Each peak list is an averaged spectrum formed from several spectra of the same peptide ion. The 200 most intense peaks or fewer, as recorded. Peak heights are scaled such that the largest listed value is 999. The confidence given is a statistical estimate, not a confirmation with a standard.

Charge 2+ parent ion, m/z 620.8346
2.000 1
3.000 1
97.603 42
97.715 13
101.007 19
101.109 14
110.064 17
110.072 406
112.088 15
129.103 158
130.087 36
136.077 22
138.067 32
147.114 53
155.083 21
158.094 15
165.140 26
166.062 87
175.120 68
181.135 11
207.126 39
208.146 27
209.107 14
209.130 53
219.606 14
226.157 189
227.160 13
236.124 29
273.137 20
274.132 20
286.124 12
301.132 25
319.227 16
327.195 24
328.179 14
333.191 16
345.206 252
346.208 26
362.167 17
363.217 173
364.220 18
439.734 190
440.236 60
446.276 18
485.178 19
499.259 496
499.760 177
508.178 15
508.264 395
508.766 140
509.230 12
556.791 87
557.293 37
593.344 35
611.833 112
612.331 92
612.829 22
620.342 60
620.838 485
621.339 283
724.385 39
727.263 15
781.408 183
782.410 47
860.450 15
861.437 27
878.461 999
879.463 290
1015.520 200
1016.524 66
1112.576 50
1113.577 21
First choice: KPHPGMFLSAR
Reliability: almost certain
Mods: none
Calculated mass: 1239.6546 Da
Intensity explained: 87%
Backbone bonds with an ion: 9 of 10
Fragment annotation: 101.109 [a1], 110.072 [imm. H], 112.088 [imm. R-NH3], 155.083 [PG internal], 158.094 [y1-NH3], 175.120 [y1], 208.146 [b2-H2O], 209.130 [b2-NH3], 226.157 [b2], 227.160 [b2 isotope], 286.124 [PGM internal], 333.191 [y3], 345.206 [b3-H2O], 346.208 [b3-H2O isotope], 363.217 [b3], 364.220 [b3 isotope], 439.734 [y8(2+)], 440.236 [y8(2+) isotope], 446.276 [y4], 499.259 [y9-H2O(2+)], 499.760 [y9-H2O(2+) isotope], 508.264 [y9(2+)], 508.766 [y9(2+) isotope], 556.791 [y10(2+)], 557.293 [y10(2+) isotope], 593.344 [y5], 611.833 [precursor-H2O(2+)], 612.331 [precursor-H2O(2+) isotope], 612.829 [precursor-H2O(2+) 2nd isotope], 620.838 [precursor(2+)], 621.339 [precursor(2+) isotope], 724.385 [y6], 781.408 [y7], 782.410 [y7 isotope], 860.450 [y8-H2O], 861.437 [y8-NH3], 878.461 [y8], 879.463 [y8 isotope], 1015.520 [y9], 1016.524 [y9 isotope], 1112.576 [y10], 1113.577 [y10 isotope]

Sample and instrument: The specimen is from Escherichia coli. Method used for fragmentation: HCD.